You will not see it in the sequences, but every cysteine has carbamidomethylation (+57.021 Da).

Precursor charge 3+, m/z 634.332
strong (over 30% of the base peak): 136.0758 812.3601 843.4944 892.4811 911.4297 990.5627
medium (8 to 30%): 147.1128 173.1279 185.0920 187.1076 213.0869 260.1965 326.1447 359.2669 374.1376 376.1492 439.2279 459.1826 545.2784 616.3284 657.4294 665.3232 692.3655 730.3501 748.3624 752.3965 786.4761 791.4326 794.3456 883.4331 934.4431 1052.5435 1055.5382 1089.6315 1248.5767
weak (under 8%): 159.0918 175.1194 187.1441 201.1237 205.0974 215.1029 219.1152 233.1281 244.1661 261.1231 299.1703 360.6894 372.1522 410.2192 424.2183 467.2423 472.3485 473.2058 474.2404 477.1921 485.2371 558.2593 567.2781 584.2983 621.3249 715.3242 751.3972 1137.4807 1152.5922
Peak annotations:
* 147.1128 = y_1+ +K
* 260.1965 = y_2+ +L
* 359.2669 = y_3+ +V
* 472.3485 = y_4+ +L
* 657.4294 = y_6+ +NA
* 786.4761 = y_7+ +E
* 843.4944 = y_8+ +G
* 990.5627 = y_9+ +F
* 1089.6315 = y_10+ +V
* 326.1447 = b_3+ +TSH
* 439.2279 = b_4+ +L
* 665.3232 = b_6+ +PE
* 812.3601 = b_7+ +M[+15.9949]
* 911.4297 = b_8+ +V
* 558.2593 = b_10++ +FG
* 715.3242 = b_13++ +ENA
* 748.3624 = b_7-CH4SO+
* 794.3456 = b_7-H2O+
* 883.4331 = a_8+
* 205.0974 = int FG
* 299.1703 = int NAL
* 372.1522 = int GENA
* 374.1376 = int PEM[+15.9949]
* 473.2058 = int PEM[+15.9949]V
Candidates:
- TSHLPEM[+15.9949]VFGENALVLK (0.99)
Modified residues: oxidation on M7
Theoretical neutral mass: 1899.9764 Da
Matched intensity: 56%
Bond coverage: 12 of 16
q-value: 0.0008
Order not shown by the fragments: T1-H3, P5-E6, N12-A13

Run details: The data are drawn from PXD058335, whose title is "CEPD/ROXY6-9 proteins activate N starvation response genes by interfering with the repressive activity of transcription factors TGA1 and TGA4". This sample is of Arabidopsis thaliana origin. Conditions of this sample: strain: Col-0; material: root; treatment: biotin 150 µM, 1 h; extract: streptavidin pull-down of biotinylated proteins. Proteolysis was carried out with trypsin. The mass spectrometer used for acquisition was Q Exactive HF. Note that fragments of known charge are reported as if singly charged.